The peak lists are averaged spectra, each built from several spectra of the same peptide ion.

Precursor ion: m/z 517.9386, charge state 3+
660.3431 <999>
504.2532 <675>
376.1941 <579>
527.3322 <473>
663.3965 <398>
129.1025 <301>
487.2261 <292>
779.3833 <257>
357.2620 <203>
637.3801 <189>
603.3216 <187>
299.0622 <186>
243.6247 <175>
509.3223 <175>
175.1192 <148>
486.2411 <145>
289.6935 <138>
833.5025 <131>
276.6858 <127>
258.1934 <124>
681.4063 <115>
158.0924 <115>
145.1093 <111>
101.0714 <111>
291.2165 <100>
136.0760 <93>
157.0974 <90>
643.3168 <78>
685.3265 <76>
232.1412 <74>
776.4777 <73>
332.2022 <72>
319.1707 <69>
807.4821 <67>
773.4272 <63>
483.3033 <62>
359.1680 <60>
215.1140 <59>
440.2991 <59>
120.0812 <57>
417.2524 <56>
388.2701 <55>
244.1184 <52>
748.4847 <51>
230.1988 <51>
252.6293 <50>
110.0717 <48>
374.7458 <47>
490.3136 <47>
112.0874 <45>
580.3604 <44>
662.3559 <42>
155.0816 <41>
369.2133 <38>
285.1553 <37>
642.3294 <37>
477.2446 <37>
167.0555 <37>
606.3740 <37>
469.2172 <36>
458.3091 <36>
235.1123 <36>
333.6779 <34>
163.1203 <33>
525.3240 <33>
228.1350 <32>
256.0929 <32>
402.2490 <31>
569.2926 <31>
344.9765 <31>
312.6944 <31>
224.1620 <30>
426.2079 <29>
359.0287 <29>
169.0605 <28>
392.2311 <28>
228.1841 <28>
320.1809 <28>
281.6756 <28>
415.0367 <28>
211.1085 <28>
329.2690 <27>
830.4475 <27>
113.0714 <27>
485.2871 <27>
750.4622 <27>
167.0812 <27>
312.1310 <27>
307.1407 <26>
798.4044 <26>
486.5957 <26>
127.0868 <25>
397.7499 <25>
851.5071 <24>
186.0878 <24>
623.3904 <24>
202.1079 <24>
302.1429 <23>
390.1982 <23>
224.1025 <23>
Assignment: (+144.10)-LVTS(+79.97)PGLGVQGSGR
Est. probability: 95%
Modified residues: an iTRAQ 4-plex tag on the N-terminus and phosphorylation on S4
Formula: C60[13C]3H111N19[15N]O23P
Theoretical neutral mass: 1550.7940 Da
Share of listed intensity explained: 64%
Backbone bonds with an ion: 12 of 13
Protein: Immunoglobulin-like and fibronectin type III domain-containing protein 1 (Igfn1, Q3KNY0)
Position in protein: 1031-1044
Protein's organism: Mus musculus
Identified fragments: [(175.1192, "y1"), (232.1412, "y2"), (319.1707, "y3"), (376.1941, "y4"), (504.2532, "y5"), (252.6293, "y5^2"), (603.3216, "y6"), (660.3431, "y7"), (773.4272, "y8"), (830.4475, "y9"), (258.1934, "b1"), (357.2620, "b2"), (458.3091, "b3"), (779.3833, "b6"), (158.0924, "y1-NH3"), (215.1140, "y2-NH3"), (302.1429, "y3-NH3"), (359.1680, "y4-NH3"), (486.2411, "y5-H2O"), (487.2261, "y5-NH3"), (243.6247, "y5-H2O^2"), (244.1184, "y5-NH3^2"), (642.3294, "y7-H2O"), (643.3168, "y7-NH3"), (440.2991, "b3-H2O"), (527.3322, "b4-H3PO4"), (681.4063, "b6-H3PO4"), (851.5071, "b8-H3PO4"), (230.1988, "a1"), (329.2690, "a2"), (127.0868, "int PG-CO"), (129.1025, "int GV-CO"), (155.0816, "int PG"), (157.0974, "int GV"), (186.0878, "int QG"), (228.1350, "int VQ"), (285.1553, "int GVQ"), (101.0714, "immonium Q"), (112.0874, "immonium R-NH3"), (145.1093, "cleaved tag")]

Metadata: In terms of species, the sample is from Mus musculus. Fragmented by HCD.